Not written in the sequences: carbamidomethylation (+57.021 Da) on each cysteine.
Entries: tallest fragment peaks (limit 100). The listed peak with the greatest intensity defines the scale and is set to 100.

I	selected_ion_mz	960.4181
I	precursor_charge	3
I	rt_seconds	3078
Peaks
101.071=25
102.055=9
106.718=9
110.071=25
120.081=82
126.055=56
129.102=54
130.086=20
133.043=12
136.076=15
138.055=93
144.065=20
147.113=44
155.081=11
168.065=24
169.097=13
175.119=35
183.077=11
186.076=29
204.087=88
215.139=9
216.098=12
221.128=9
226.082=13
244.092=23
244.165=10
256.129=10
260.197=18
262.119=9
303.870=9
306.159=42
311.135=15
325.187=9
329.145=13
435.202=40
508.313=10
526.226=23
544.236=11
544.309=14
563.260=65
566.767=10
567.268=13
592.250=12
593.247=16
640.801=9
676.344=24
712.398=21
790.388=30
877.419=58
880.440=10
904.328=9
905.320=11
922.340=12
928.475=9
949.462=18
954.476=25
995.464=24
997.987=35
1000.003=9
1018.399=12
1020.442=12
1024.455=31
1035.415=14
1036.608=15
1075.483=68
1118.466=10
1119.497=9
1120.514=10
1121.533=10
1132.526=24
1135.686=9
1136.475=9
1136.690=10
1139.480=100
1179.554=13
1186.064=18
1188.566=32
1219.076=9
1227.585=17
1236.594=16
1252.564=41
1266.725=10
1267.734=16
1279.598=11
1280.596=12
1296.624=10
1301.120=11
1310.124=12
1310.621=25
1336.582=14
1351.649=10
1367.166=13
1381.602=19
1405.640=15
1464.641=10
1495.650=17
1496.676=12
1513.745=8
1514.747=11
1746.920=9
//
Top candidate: EAQNTCAM(ox)LTTFNEIDM(ox)SNIQEMR (almost certain, 99%)
Modifications: oxidation on M8 and oxidation on M17 | Mass error: +2.9 ppm | Explained intensity: 41% | Backbone bonds with an ion: 17 of 23 | Taxon: Homo sapiens | Neutral mass: 2878.232 Da | Stretches of unproven order: E1-Q3, N4-T5, C6-M8, T11-F12
Labelled peaks:
  101.071 immonium Q
  102.055 a1+
  120.081 immonium F
  133.043 immonium C(cam)
  175.119 y1+
  183.077 b2-H2O+
  306.159 y2+
  311.135 b3-H2O+
  329.145 b3+
  435.202 y3+
  526.226 b5-H2O+
  544.236 b5+
  563.260 y4+
  676.344 y5+
  790.388 y6+
  877.419 y7+
  904.328 b8-H2O+
  905.320 b8-NH3+
  922.340 b8+
  1018.399 b9-NH3+
  1024.455 y8+
  1035.415 b9+
  1075.483 y9-CH4SO+
  1118.466 b10-H2O+
  1136.475 b10+
  1139.480 y9+
  1188.566 y10-CH4SO+
  1252.564 y10+
  1381.602 y11+
  1495.650 y12+

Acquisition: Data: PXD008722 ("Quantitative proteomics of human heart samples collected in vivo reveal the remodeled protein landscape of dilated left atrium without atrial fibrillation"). Derived from Homo sapiens. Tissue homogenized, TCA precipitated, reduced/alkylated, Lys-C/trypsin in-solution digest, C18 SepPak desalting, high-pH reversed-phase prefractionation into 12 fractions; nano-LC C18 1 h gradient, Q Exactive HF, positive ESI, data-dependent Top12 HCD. Sample details: material: right atrium biopsy; clinical group: mitral valve regurgitation; fraction: 10. Protease: trypsin. Ion dissociation was performed by HCD.